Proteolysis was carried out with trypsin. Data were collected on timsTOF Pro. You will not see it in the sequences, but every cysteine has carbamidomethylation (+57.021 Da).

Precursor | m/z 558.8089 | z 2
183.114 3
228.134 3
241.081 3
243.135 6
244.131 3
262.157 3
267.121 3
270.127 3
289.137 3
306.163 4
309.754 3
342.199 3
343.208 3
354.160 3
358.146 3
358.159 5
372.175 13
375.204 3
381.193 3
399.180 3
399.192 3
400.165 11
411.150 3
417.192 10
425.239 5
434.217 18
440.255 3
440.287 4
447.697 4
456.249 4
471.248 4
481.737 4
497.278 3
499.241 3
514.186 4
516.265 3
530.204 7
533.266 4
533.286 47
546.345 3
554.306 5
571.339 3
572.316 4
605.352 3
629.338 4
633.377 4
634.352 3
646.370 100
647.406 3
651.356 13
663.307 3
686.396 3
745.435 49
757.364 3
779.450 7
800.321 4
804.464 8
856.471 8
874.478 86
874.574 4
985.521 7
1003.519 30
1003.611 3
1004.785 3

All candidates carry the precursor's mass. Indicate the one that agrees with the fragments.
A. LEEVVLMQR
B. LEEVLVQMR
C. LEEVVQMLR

B (LEEVLVQMR). b and y ions matched: 8 for A, 10 for B and 7 for C.

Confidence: very high, 99%
Ions assigned: 646.370 -> y5+; 874.478 -> y7+; 745.435 -> y6+; 533.286 -> y4+; 1003.519 -> y8+; 434.217 -> y3+; 372.175 -> b3+; 417.192 -> y3-NH3+; 856.471 -> y7-H2O+; 985.521 -> y8-H2O+; 243.135 -> b2+; 358.159 -> int(EEV); 629.338 -> y5-NH3+; 306.163 -> y2+; 440.287 -> int(VLVQ); 471.248 -> b4+; 228.134 -> int(VQ); 354.160 -> b3-H2O+; 342.199 -> int(EVL); 289.137 -> y2-NH3+; 516.265 -> y4-NH3+